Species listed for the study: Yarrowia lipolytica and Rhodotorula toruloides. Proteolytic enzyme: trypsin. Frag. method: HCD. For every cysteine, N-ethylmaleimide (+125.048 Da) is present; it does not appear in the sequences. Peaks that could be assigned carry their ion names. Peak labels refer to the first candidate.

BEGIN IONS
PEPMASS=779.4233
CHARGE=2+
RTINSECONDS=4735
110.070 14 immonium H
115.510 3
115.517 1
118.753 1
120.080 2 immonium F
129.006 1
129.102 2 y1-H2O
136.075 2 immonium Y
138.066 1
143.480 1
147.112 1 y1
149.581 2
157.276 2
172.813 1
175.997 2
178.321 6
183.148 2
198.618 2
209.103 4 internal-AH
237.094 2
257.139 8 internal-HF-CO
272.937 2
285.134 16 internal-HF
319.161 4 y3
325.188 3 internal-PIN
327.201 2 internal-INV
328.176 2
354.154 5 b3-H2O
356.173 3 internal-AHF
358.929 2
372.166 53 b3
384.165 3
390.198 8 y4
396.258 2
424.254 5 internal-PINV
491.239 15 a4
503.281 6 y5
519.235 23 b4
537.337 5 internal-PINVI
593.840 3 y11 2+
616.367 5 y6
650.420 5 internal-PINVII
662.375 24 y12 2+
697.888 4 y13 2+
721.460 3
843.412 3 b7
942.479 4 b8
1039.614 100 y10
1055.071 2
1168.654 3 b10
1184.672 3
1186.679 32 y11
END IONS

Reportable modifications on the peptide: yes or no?
None to report.

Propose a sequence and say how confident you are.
{"YAHFPINVIIAGDK": 0.99}

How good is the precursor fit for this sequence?
Expected m/z 779.4248; deviation -2.0 ppm.

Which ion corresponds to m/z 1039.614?
The signal at m/z 1039.614 is annotated y10: the last 10 residues (PINVIIAGDK), charge 1+.

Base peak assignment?
For m/z 1039.614, the assignment is y10: the last 10 residues (PINVIIAGDK), charge 1+.

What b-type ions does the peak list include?
b3, b4, b7, b8 and b10.